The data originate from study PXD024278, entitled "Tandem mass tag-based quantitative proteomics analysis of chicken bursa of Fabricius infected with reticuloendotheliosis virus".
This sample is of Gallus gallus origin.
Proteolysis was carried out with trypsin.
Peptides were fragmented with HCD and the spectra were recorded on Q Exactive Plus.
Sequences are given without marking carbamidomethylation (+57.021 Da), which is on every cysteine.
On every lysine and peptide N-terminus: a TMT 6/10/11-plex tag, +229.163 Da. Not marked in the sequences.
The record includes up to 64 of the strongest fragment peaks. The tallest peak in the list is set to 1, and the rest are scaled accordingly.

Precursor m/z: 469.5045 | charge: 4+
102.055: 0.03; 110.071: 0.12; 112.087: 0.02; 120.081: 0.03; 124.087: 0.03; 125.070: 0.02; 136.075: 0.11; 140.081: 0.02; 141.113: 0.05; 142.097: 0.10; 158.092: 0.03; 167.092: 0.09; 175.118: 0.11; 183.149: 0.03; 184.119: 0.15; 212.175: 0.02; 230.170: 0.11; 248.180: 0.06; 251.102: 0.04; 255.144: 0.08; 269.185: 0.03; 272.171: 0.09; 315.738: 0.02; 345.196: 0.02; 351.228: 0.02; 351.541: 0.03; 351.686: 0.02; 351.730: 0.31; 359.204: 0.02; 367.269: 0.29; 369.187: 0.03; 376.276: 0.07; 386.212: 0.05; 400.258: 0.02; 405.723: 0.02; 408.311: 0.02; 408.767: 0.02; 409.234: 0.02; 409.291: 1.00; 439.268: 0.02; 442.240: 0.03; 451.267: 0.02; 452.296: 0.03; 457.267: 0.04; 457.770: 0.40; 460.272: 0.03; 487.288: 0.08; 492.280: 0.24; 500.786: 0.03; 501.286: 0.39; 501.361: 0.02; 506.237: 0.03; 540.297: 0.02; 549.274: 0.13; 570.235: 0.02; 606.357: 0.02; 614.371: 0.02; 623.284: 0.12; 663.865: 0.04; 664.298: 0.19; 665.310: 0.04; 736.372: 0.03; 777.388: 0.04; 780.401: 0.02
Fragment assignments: 175.12 y(1) | 272.17 y(2) | 386.21 y(3) | 549.27 y(4) | 664.30 y(5) | 777.39 y(6) | 351.73 b(2)(2+) | 400.26 b(3)(2+) | 457.77 b(4)(2+) | 501.29 b(5)(2+) | 606.36 b(7)(2+) | 663.87 b(8)(2+) | 158.09 y(1)-17 | 255.14 y(2)-17 | 369.19 y(3)-17 | 492.28 b(5)-18(2+) | 112.09 imm R-17 | 136.08 imm Y | 230.17 whole tag
Peptide: KDPDSPLDYNPR
Estimated confidence: 0.99
Explained intensity: 45%
Backbone bonds with an ion: 10 of 11
Protein's organism: Gallus gallus